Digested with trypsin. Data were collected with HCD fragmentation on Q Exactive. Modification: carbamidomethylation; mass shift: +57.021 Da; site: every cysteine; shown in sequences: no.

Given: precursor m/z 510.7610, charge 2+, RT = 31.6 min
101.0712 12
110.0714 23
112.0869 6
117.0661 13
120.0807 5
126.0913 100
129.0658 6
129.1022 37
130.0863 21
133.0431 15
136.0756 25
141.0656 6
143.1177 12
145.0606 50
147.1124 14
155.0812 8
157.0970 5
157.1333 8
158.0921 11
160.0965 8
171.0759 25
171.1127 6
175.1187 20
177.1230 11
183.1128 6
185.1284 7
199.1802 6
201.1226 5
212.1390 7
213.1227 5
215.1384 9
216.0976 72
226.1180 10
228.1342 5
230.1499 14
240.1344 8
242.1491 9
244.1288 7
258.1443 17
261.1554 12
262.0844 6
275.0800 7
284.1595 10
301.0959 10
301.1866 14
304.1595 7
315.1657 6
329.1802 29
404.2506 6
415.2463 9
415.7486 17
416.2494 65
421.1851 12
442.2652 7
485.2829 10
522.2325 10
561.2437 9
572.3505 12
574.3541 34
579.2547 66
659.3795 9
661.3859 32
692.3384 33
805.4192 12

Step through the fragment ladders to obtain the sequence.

Precursor at m/z 510.7610 and 2+, hence neutral mass 1019.507 Da.

The y-ion series, read from the C-terminus, with a start of 19.018 (water plus a proton):
y1 147.1124: +128.0946 = K
y2 261.1554: +114.0430 = N
y3 421.1851: +160.0297 = C(+57.02)
y4 522.2325: +101.0474 = T
y5 579.2547: +57.0222 = G
y6 692.3384: +113.0837 = L/I
y7 805.4192: +113.0808 = L/I
Last y ion to whole peptide (MH+): 215.10 = perhaps N + T, or Q + S (order unknown)

From a start of one proton (1.007), the b ions read from the N-terminal end:
b2 145.0606: +144.0533 = perhaps G + S (order unknown)
b3 216.0976: +71.0370 = A
b4 329.1802: +113.0826 = L/I
b5 442.2652: +113.0850 = L/I

These steps get as far as (144.0533 Da)ALLGTCNK, leaving the gaps open. Mass does not tell L from I, so L stands for either.

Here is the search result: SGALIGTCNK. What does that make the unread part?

144.0533 Da is SG, whose residues add up to 144.053.
The whole peptide comes to 1019.507 Da, against 1019.507 measured.

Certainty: near certain, 99%
Ions assigned: 117.0661: a2, 129.1022: y1-18, 130.0863: y1-17, 133.0431: C(cam) immonium, 145.0606: b2, 147.1124: y1, 216.0976: b3, 242.1491: internal-GAL, 244.1288: y2-17, 261.1554: y2, 301.1866: a4, 329.1802: b4, 421.1851: y3, 442.2652: b5, 522.2325: y4, 561.2437: y5-18, 579.2547: y5, 692.3384: y6, 805.4192: y7